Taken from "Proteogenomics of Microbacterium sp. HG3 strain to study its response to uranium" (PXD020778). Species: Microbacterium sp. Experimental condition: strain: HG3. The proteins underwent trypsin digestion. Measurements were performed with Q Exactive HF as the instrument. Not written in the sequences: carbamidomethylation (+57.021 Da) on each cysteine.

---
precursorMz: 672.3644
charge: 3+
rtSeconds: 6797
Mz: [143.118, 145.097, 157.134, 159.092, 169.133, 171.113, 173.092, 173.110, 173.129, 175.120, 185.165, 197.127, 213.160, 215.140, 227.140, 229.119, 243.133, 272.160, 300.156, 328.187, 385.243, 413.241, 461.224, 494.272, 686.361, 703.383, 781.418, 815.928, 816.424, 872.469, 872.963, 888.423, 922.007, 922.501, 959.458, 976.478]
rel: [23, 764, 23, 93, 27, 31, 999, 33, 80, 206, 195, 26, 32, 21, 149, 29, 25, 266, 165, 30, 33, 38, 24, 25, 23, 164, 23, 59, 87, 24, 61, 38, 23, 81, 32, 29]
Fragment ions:
175.12	y_1 +R
703.38	y_6
976.48	y_9 +ASD
815.93	y_15^2
872.47	y_16^2 +I
922.01	y_17^2 +V
173.09	b_2 +TA
272.16	b_3 +V
385.24	b_4 +I
686.36	y_6-NH3
888.42	y_8-NH3
959.46	y_9-NH3
145.10	a_2
143.12	internal AV-CO
171.11	internal AV
185.17	internal VI-CO
213.16	internal VI
215.14	internal IE-CO
229.12	internal ID
243.13	internal IE
300.16	internal IDA
328.19	internal VID
413.24	internal IDAL
816.42	y_15^2 M+1
Top hit: TAVIDALIELASDAETARR (fairly high, 90%)
Theoretical neutral mass: 2014.0695 Da
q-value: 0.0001
Neutral mass: 2014.071 Da
Stretches of unproven order: T1-A2, D5-L10, A11-D13, A14-R18